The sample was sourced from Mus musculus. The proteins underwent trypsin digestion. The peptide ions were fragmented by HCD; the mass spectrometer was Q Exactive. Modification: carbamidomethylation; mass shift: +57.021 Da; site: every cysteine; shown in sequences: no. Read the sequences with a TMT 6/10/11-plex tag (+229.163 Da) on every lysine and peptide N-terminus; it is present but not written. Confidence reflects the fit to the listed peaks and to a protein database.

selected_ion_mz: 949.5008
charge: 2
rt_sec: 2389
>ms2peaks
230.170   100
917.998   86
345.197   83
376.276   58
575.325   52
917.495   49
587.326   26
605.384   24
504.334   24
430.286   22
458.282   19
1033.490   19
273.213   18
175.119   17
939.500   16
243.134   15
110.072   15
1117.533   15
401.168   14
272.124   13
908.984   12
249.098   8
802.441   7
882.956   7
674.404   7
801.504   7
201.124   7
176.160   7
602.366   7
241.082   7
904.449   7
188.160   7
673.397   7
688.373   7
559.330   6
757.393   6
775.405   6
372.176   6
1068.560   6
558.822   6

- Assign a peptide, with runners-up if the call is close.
  DIETSEEM[+15.9949]LTQK - 99%

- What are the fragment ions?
    230.17 tag ion
  345.20 b1
  376.28 y1
  430.29 a2
  458.28 b2
  504.33 y2
  559.33 a3
  587.33 b3
  605.38 y3
  688.37 b4
  757.39 b5-18
  775.41 b5
  801.50 y5-64
  904.45 b6
  917.50 prec-64^2
  918.00 prec-64^2 iso1
  1033.49 b7

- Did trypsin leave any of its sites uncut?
  No, none.

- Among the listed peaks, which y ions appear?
  y1, y2 and y3.

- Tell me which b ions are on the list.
  b1, b2, b3, b4, b5, b6 and b7.

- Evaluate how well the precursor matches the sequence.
  Calc. m/z 949.4951, error +6.0 ppm.